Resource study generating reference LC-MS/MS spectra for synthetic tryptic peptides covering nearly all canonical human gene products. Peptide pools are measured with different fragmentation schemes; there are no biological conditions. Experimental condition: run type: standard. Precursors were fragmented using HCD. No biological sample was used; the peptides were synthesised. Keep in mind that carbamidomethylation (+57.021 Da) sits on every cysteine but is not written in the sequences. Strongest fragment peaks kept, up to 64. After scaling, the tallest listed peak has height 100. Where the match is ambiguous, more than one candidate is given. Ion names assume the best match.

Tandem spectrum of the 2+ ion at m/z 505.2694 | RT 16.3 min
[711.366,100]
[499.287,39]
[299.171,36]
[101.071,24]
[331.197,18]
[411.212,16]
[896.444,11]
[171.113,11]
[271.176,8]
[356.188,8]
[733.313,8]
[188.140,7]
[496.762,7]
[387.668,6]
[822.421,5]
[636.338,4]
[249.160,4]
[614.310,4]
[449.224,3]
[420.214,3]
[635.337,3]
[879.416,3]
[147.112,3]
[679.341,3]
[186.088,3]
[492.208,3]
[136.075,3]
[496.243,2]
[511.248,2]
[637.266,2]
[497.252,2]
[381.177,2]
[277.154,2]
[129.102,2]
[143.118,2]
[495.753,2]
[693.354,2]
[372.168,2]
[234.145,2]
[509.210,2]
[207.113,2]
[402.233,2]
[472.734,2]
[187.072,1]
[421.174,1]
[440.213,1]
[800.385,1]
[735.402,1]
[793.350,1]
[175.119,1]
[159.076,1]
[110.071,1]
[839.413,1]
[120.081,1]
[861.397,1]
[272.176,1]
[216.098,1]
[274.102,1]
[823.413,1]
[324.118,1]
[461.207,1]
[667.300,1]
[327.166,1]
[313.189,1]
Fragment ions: y1 +K at 147.112; y2 +S at 234.145; y3 +P at 331.197; y4 +A at 402.233; y5 +P at 499.287; y6 +D at 614.310; y7 +P at 711.366; y7^2 at 356.188; y8 +Q at 839.413; y8^2 at 420.214; y9 +G at 896.444; b2 +LG at 171.113; b3 +Q at 299.171; b5 +PD at 511.248; b7 +PA at 679.341; y1-H2O at 129.102; y3-H2O at 313.189; y7-H2O at 693.354; y8-H2O^2 at 411.212; y9-NH3 at 879.416; y9-NH3^2 at 440.213; a2 at 143.118; a3 at 271.176; precursor-NH3^2 at 496.762; internal-GQ at 186.088; internal-PDPA at 381.177; imm(Q) at 101.071
Leading candidate: LGQPDPAPSK
Reliability: 99%
Modifications: none
Error: +0.2 ppm
Explained intensity: 79%
Backbone bonds with an ion: 9 of 9
Observed mass: 1008.524 Da
Residues whose order the peaks leave open: none